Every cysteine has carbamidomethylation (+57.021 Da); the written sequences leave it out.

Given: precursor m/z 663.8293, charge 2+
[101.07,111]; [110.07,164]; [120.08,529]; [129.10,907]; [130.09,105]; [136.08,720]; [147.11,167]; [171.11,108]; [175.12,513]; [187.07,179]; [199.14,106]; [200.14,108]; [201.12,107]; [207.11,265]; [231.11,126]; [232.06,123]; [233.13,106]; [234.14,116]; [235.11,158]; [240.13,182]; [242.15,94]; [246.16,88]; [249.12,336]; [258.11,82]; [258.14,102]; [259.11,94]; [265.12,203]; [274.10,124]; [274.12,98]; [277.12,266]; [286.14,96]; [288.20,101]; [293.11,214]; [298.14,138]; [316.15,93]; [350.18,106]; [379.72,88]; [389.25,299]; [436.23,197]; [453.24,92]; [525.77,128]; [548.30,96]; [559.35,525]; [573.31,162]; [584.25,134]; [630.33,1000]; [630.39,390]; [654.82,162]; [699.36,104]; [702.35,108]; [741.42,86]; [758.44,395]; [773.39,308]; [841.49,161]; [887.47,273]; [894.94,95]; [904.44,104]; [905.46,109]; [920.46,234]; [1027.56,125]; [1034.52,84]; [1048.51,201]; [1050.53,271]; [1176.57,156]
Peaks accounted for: 120.08 is imm F, 136.08 is imm Y, 175.12 is y1, 246.16 is y2, 249.12 is a2, 259.11 is b2-H2O, 277.12 is b2, 379.72 is y6++, 525.77 is y8++, 630.33 is y5, 654.82 is p-H2O++, 887.47 is y7, 1050.53 is y8
First choice: EFYEKPTWAR
Estimated probability: 0.99
Monoisotopic mass: 1325.6404 Da; Error: +2.7 ppm; Cleavages seen: 6 of 9; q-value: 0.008; Measured neutral mass: 1325.644 Da; Stretches of unproven order: E1-F2, P6-W8

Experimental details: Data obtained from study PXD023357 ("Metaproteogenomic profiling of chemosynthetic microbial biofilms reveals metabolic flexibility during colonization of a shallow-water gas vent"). Sample details: organism: microbial mat metagenome (Epsilon- and Gammaproteobacteria); material: filamentous microbial biofilm; setting: shallow-water marine gas vent, about 3 m depth; extract: total protein, Laemmli buffer and urea, in-gel trypsin digest; method: label-free nanoLC-MS/MS, C18, Q Exactive HF, data-dependent acquisition. Protease: trypsin.